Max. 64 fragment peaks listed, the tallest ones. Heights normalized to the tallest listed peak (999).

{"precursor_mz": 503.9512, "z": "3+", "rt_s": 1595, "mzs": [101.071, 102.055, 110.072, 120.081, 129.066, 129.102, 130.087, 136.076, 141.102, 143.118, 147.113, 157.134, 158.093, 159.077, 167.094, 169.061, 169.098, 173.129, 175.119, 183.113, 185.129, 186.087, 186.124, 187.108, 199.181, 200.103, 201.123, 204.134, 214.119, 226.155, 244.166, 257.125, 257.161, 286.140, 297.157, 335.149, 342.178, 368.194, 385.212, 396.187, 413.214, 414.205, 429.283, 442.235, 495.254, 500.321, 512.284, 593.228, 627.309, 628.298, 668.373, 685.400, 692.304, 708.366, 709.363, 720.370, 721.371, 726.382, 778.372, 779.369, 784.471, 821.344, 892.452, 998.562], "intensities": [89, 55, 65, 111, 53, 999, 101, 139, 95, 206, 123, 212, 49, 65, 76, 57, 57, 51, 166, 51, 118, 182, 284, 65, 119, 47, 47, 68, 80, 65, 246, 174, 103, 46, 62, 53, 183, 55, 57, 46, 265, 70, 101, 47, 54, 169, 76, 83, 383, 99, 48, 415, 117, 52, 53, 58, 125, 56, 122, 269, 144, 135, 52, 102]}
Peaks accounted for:
m/z 101.071: Imm-Q
m/z 129.066: int. AG
m/z 129.102: a1
m/z 130.087: y1-NH3
m/z 147.113: y1
m/z 158.093: int. GQ-CO
m/z 186.087: int. GQ
m/z 186.124: a2
m/z 200.103: int. QA
m/z 214.119: b2
m/z 226.155: y2-H2O
m/z 244.166: y2
m/z 257.125: int. GQA
m/z 257.161: int. AGK
m/z 286.140: int. AVD
m/z 342.178: b3
m/z 385.212: int. AVDV
m/z 396.187: b4-NH3
m/z 413.214: b4
m/z 429.283: y4
m/z 495.254: b5-NH3
m/z 500.321: y5
m/z 512.284: b5
m/z 627.309: b6
m/z 668.373: y7-NH3
m/z 685.400: y7
m/z 708.366: b7-H2O
m/z 726.382: b7
m/z 784.471: y8
m/z 998.562: y10
Sequence: (+57.02)-VGQAVDVVGQAGKPK
ID confidence: medium
Measured neutral mass: 1508.832 Da

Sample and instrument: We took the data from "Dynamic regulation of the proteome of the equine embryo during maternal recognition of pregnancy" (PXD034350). The analysed material came from Equus caballus. Sample details: material: embryo (conceptus). Digestion protease: trypsin. Fragmentation: HCD; instrument: Q Exactive HF.